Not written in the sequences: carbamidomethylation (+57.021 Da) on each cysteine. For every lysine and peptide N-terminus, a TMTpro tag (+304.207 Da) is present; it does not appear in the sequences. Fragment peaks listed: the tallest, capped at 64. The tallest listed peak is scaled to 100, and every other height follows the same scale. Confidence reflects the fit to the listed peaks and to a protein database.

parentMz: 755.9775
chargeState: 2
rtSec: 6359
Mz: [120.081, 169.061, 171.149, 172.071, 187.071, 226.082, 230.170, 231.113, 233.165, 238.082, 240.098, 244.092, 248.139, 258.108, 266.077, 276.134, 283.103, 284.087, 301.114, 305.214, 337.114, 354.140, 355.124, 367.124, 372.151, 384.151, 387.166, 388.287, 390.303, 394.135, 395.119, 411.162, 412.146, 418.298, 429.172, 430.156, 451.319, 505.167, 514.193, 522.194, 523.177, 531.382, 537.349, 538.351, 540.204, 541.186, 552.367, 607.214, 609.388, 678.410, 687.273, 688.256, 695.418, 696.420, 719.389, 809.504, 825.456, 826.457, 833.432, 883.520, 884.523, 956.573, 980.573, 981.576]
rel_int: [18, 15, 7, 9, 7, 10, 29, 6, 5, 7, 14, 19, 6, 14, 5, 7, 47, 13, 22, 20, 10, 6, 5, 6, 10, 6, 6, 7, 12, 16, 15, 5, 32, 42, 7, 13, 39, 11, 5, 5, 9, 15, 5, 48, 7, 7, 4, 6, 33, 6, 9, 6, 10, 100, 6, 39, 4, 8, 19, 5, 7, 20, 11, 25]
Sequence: LIPPSFTK, 50% or IIPPSFTK, 50%
Leucine and isoleucine cannot be told apart here.
Peak annotations (best match):
- 120.081: imm(F)
- 305.214: whole tag
- 390.303: a1
- 418.298: b1
- 451.319: y1
- 531.382: b2
- 552.367: y2
- 883.520: y5
- 980.573: y6

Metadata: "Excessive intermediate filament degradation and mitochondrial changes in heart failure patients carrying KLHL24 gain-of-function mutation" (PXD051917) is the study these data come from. Material from Homo sapiens was analysed. Proteolytic enzyme: trypsin. The peptide ions were fragmented by HCD; the mass spectrometer was Orbitrap Exploris 480.